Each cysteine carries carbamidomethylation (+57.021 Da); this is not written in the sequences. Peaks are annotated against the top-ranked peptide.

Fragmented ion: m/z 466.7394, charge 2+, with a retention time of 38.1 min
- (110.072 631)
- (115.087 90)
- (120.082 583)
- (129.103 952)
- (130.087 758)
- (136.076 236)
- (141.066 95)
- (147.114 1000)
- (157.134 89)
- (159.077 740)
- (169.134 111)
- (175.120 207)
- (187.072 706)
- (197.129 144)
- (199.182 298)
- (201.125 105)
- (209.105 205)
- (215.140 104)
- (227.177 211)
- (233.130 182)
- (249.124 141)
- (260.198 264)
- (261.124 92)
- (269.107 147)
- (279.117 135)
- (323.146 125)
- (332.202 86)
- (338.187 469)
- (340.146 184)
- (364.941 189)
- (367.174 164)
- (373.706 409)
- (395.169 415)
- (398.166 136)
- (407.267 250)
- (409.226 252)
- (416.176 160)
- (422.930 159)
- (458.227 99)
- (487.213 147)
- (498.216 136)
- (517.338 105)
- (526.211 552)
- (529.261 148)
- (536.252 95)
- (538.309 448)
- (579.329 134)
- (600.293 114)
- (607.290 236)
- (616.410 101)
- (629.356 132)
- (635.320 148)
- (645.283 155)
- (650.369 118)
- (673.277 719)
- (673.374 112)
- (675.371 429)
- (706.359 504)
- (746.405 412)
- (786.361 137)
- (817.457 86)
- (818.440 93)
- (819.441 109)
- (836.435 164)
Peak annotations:
110.072: immonium H
120.082: immonium F
129.103: y1-H2O
130.087: y1-NH3
147.114: y1
159.077: a2
187.072: b2
209.105: internal AH
260.198: y2
269.107: internal HM
279.117: internal MF
338.187: y5++
340.146: internal AHM
367.174: a4
373.706: y6++
395.169: b4
407.267: y3
409.226: y7++
416.176: internal HMF
458.227: precursor-NH3++
487.213: internal AHMF
498.216: a5
526.211: b5
529.261: internal HMFI
538.309: y4
645.283: a6
673.277: b6
675.371: y5
746.405: y6
786.361: b7
Best hit: DAAHMFIK
Conf.: 99%
Modified residues: none; Elemental formula: C42H65N11O11S; Mass error: +6.1 ppm; Organism: Homo sapiens; Observed mass: 931.464 Da

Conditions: The biological source of the sample is Homo sapiens. Peptides were fragmented with HCD.